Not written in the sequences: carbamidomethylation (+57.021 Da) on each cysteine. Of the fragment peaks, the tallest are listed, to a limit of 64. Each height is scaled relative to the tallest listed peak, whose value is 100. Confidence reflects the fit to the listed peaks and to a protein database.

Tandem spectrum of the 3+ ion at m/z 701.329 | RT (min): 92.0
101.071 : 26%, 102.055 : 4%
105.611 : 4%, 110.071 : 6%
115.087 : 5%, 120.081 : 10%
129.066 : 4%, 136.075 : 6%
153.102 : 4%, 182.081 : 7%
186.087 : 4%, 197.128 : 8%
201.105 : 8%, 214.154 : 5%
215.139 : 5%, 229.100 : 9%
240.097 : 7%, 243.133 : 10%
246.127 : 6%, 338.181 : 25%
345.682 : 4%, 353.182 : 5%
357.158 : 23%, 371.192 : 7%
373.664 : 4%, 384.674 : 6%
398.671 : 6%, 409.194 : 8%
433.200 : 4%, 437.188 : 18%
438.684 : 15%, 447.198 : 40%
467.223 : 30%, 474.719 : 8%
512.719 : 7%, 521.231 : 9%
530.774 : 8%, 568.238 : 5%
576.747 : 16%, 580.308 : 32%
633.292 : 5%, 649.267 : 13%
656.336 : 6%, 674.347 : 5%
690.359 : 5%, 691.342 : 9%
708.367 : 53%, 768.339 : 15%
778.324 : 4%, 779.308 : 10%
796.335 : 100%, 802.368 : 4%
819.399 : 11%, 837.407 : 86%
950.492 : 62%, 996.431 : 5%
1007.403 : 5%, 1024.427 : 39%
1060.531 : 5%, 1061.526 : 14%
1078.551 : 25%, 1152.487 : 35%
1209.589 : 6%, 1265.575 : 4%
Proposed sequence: NANHPDFPMQIEQLERY (near certain, 99%)
Explained intensity: 91%
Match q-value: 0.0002
From protein: Cytoplasmic dynein 1 heavy chain 1 (DYNC1H1, Q14204)
Protein positions: 2473-2489
Taxon: Homo sapiens
Neutral mass: 2100.965 Da
Stretches of unproven order: N1-A2, N3-H4, P5-D6
Identified fragments:
101.071	Imm-Q
102.055	Imm-E
110.071	Imm-H
120.081	Imm-F
136.075	Imm-Y
182.081	y1
186.087	b2
201.105	int PM-CO
215.139	int IE-CO
229.100	int PM
243.133	int IE
338.181	y2
345.682	y5-H2O++
353.182	int QIE-H2O
357.158	int PMQ
371.192	int QIE
398.671	b7++
409.194	a4
437.188	b4
438.684	b8-NH3++
447.198	b8++
467.223	y3
512.719	b9++
530.774	y8-H2O++
568.238	b10-NH3++
576.747	b10++
580.308	y4
633.292	b11++
649.267	b6
690.359	y5-H2O
691.342	y5-NH3
708.367	y5
768.339	a7
778.324	b7-H2O
779.308	b7-NH3
796.335	b7
819.399	y6-H2O
837.407	y6
950.492	y7
996.431	a9
1007.403	b9-NH3
1024.427	b9
1060.531	y8-H2O
1061.526	y8-NH3
1078.551	y8
1152.487	b10
1209.589	y9
1265.575	b11

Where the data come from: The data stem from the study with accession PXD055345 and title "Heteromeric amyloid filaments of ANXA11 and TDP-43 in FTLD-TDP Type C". Sample origin: Homo sapiens. Sarkosyl-insoluble filaments, HFIP disassembly, urea, reduction/alkylation, chymotrypsin digestion, STAGE-tip fractionation (5-60% MeCN), nanoLC C18, Q Exactive Plus, DDA top15. Sample conditions: material: prefrontal cortex, sarkosyl-insoluble filament extract; clinical group: FTLD-TDP type C; extract: sarkosyl-insoluble, chymotrypsin digest; fraction: 4. Digestion of the proteins employed chymotrypsin. Instrument: Q Exactive Plus; fragmentation: HCD.